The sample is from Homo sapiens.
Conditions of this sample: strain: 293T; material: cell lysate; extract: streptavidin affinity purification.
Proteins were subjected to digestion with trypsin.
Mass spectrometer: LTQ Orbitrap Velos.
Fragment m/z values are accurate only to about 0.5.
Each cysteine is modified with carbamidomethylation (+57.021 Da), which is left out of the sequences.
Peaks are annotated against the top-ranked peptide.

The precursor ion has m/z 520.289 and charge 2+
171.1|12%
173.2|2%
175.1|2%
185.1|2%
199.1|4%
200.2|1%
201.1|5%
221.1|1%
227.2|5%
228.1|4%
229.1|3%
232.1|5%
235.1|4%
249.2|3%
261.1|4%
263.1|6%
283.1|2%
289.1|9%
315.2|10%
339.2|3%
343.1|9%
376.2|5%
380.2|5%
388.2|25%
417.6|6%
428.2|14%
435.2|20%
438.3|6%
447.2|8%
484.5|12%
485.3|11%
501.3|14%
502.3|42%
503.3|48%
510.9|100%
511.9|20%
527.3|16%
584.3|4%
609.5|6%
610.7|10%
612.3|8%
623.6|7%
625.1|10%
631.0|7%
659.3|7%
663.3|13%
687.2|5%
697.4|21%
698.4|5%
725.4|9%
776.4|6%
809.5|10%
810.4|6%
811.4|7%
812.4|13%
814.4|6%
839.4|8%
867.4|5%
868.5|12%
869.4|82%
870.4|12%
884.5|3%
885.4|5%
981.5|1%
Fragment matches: {"315.2": "y(2)", "428.2": "y(3)", "527.3": "y(4)", "697.4": "y(6)", "812.4": "y(7)", "869.4": "y(8)", "435.2": "y(8)^2+", "171.1": "b(2)", "228.1": "b(3)", "343.1": "b(4)", "612.3": "b(7)", "725.4": "b(8)", "885.4": "b(9)", "867.4": "b(9)-H2O", "584.3": "a(7)", "510.9": "p-H2O^2+", "698.4": "y(6) isotope", "870.4": "y(8) isotope"}
Proposed peptides:
#1 AVGDGIVLCK(+8)	99%
PTMs: a heavy SILAC label on K10
Theoretical neutral mass: 1038.5623 Da
Intensity explained: 48%
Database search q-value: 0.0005
Precursor neutral mass: 1038.563 Da
Stretches of unproven order: A1-V2, G5-I6